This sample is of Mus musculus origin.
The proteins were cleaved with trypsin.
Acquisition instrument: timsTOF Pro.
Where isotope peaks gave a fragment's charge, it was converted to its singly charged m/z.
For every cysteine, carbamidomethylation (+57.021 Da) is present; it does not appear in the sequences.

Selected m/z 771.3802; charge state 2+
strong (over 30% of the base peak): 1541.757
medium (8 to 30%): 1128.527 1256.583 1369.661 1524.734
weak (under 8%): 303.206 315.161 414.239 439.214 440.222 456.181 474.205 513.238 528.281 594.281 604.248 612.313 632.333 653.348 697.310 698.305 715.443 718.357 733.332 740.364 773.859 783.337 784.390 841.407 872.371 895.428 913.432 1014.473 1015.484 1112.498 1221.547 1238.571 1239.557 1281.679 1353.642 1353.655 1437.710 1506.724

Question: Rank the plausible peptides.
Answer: TAIQNTEMK(+86.04)EYK
Chance of being right: 0.90
Also possible: none found

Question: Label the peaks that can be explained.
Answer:
  1541.757 precursor
  1369.661 y10
  1256.583 y9
  1128.527 y8
  784.390 y5
  913.432 y6
  653.348 y4
  1238.571 y9-H2O
  1014.473 y7
  1239.557 y9-NH3
  872.371 b8-NH3
  414.239 b4
  528.281 b5
  895.428 y6-H2O
  740.364 b7-H2O
  439.214 y3

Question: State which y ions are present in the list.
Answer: y3, y4, y5, y6, y7, y8, y9 and y10.